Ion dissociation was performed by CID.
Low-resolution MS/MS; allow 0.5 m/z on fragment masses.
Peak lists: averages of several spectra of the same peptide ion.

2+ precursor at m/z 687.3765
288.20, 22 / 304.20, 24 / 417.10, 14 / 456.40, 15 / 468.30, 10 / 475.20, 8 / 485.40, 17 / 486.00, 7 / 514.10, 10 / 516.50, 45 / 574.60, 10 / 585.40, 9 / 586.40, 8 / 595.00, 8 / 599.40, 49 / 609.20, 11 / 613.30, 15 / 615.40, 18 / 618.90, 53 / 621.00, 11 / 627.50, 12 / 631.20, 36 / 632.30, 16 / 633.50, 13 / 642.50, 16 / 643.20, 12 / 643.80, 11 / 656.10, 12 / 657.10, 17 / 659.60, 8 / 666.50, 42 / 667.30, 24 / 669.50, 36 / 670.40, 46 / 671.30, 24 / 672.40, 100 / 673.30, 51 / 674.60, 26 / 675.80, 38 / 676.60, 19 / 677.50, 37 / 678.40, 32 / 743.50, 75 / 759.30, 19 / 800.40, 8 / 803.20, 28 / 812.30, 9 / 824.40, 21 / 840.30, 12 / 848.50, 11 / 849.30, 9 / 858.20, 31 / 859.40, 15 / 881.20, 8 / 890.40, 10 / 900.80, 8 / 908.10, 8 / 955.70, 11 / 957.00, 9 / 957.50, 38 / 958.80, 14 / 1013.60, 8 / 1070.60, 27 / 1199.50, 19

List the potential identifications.
TMALDVAGVDILR (almost certain)

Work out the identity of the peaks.
y6 672.40
y7 743.50
y6+i 673.30
y4 516.50
y9 957.50
b6 631.20
b9 858.20
y10 1070.60
b3 304.20
y2 288.20
y8-H2O 824.40
b12 1199.50
b8 759.30
y5 615.40
b6+i 632.30
b6-H2O 613.30
b4 417.10
b9-H2O 840.30
b5-H2O 514.10

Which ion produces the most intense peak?
m/z 672.40 is due to y6, that is, the last 6 residues (GVDILR), charge 1+.

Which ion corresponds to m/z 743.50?
The identity of the m/z 743.50 peak is y7: the last 7 residues (AGVDILR), charge 1+.